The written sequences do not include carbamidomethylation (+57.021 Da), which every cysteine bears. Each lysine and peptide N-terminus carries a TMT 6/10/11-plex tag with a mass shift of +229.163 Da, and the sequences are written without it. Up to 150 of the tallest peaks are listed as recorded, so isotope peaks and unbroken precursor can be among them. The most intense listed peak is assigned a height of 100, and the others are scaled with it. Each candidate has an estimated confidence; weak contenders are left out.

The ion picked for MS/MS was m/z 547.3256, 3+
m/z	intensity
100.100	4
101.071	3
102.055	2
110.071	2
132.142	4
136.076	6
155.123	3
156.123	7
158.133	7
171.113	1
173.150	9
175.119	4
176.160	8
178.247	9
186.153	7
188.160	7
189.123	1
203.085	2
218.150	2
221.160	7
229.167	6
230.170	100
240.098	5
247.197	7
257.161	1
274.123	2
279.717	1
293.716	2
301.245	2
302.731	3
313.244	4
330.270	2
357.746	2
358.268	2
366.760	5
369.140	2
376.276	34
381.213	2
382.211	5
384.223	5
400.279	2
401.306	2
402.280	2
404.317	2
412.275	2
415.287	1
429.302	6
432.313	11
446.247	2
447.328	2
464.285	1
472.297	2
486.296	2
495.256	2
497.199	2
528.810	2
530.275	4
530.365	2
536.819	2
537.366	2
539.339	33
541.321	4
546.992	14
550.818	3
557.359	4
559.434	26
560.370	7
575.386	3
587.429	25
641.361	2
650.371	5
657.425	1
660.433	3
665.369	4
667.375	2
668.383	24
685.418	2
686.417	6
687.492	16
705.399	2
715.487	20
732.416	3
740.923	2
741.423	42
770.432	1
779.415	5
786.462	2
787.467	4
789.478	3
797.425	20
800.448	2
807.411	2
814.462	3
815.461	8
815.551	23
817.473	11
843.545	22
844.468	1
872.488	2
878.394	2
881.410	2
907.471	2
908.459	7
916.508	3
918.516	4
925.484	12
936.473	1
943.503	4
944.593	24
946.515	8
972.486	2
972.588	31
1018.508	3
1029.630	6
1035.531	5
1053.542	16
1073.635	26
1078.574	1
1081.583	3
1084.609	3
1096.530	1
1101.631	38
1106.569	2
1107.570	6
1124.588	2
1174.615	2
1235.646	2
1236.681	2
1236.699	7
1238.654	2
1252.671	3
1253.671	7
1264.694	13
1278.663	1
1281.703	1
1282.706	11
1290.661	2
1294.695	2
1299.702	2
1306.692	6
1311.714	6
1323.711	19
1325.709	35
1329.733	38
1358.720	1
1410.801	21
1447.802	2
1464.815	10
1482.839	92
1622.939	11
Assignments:
101.07 Imm-Q
102.06 Imm-E
136.08 Imm-Y
230.17 tag ion
358.27 y1-18
376.28 y1
539.34 y2
541.32 p-18^3
559.43 a1
587.43 b1
650.37 y3-18
668.38 y3
687.49 a2
715.49 b2
779.42 y4-18
797.43 y4
815.55 a3
843.55 b3
907.47 y5-18
908.46 y5-17
925.48 y5
944.59 a4
972.59 b4
1035.53 y6-18
1053.54 y6
1073.64 a5
1084.61 b5-17
1101.63 b5
1236.70 a6
1264.69 b6
Peptide: KQQEEYK - confident
Modified residues: only the fixed ones; Theoretical neutral mass: 1638.9550 Da; Bonds covered: 6 of 6; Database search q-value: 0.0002; Species: Homo sapiens; Observed mass: 1638.955 Da

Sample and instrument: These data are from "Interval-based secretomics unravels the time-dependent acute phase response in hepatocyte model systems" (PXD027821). The biological source of the sample is Homo sapiens. Recorded for this sample: material: secretome (cell culture supernatant). The protein sample was treated with trypsin for digestion. Acquisition instrument: Q Exactive.